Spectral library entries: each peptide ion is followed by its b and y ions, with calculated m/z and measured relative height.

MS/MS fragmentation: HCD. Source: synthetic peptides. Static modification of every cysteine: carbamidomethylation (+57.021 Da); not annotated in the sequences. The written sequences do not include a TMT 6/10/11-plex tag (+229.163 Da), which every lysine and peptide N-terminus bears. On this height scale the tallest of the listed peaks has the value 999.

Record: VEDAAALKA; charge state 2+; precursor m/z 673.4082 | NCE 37
329.239	539	b1
447.313	440	y2
458.281	320	b2
560.397	290	y3
573.308	999	b3
628.884	470	b8²⁺
631.434	280	y4
644.345	280	b4
702.471	210	y5
715.382	340	b5
773.508	480	y6
786.419	390	b6
888.535	140	y7
899.504	230	b7
1017.578	230	y8

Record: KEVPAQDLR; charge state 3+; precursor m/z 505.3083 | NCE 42
175.119	569	y1
288.203	999	y2
294.218	50	b1²⁺
358.739	529	b2²⁺
403.230	10	y3
408.273	220	b3²⁺
456.800	70	b4²⁺
492.318	90	b5²⁺
556.347	50	b6²⁺
587.428	20	b1
602.326	30	y5
613.861	170	b7²⁺
699.378	130	y6
716.471	80	b2
798.447	30	y7
815.539	30	b3
927.489	20	y8

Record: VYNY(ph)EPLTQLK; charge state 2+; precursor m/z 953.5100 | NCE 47
329.239	999	b1
376.276	639	y1
489.360	310	y2
492.302	509	b2
606.345	699	b3
617.418	120	y3
718.466	140	y4
849.375	150	b4
928.603	120	y6
978.417	180	b5
1075.470	40	b6

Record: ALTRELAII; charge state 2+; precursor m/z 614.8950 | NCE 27
132.102	30	y1
245.186	100	y2
301.207	70	b1
336.224	40	b4²⁺
400.745	90	b5²⁺
414.291	30	b2
457.287	60	b6²⁺
492.806	230	b7²⁺
515.339	10	b3
549.348	999	b8²⁺
558.350	829	y5
671.440	20	b4
815.499	30	y7
928.583	40	y8
984.604	30	b7

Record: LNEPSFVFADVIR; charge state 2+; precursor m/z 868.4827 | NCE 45
175.119	999	y1
288.203	160	y2
343.254	539	b1
387.271	949	y3
457.297	490	b2
502.298	70	y4
573.336	50	y5
586.340	390	b3
683.393	40	b4
720.404	60	y6
770.425	210	b5
819.472	30	y7
917.493	180	b6
966.541	20	y8
1016.561	70	b7
1053.573	20	y9
1150.625	130	y10
1163.630	10	b8
1349.694	10	b10
1393.711	10	y12

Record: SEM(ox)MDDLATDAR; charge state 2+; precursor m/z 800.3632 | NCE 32
175.119	170	y1
246.156	999	y2
317.202	60	b1
361.183	20	y3
446.245	110	b2
533.268	20	y5
593.280	20	b3
646.352	270	y6
761.379	170	y7
839.348	50	b5
876.406	30	y8
954.375	150	b6
1007.446	40	y9
1067.459	30	b7
1138.496	30	b8
1154.482	90	y10
1239.543	40	b9
1354.570	160	b10
1425.608	20	b11

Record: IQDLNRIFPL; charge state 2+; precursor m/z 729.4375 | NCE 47
229.155	729	y2
343.254	380	b1
376.223	60	y3
471.313	270	b2
485.288	140	b6²⁺
541.830	20	b7²⁺
586.340	999	b3
645.408	40	y5
699.424	230	b4
759.451	130	y6
813.467	190	b5
872.535	180	y7
987.562	20	y8
1115.621	50	y9
1229.720	10	b8

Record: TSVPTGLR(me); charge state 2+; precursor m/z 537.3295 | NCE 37
189.135	869	y1
331.218	240	b1
359.240	50	y3
418.250	410	b2
460.288	20	y4
517.318	999	b3
557.341	440	y5
614.371	20	b4
656.409	70	y6
715.419	140	b5
743.441	270	y7
772.440	480	b6
885.524	200	b7

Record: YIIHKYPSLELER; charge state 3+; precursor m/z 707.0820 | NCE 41
175.119	999	y1
304.162	50	y2
393.234	609	b1
417.246	170	y3
506.318	490	b2
546.288	50	y4
557.363	300	b5²⁺
619.402	340	b3
638.895	160	b6²⁺
682.393	130	y9²⁺
730.937	30	b8²⁺
750.922	120	y10²⁺
756.461	120	b4
807.464	100	y11²⁺
843.457	400	y7
864.006	50	y12²⁺
1006.520	210	y8

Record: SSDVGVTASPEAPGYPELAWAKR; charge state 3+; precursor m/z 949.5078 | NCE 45
175.119	130	y1
317.202	100	b1
404.234	70	b2
487.311	30	y6²⁺
519.261	999	b3
532.377	20	y2
600.359	50	y8²⁺
603.414	40	y3
618.330	320	b4
675.351	919	b5
710.401	10	y10²⁺
758.927	20	y11²⁺
774.419	370	b6
789.493	40	y4
860.530	50	y5
875.467	170	b7
946.504	100	b8
973.614	70	y6
1033.536	90	b9
1086.586	10	y18²⁺
1102.657	20	y7
1199.710	150	y8
1259.632	20	b11
1419.795	30	y10
1516.847	60	y11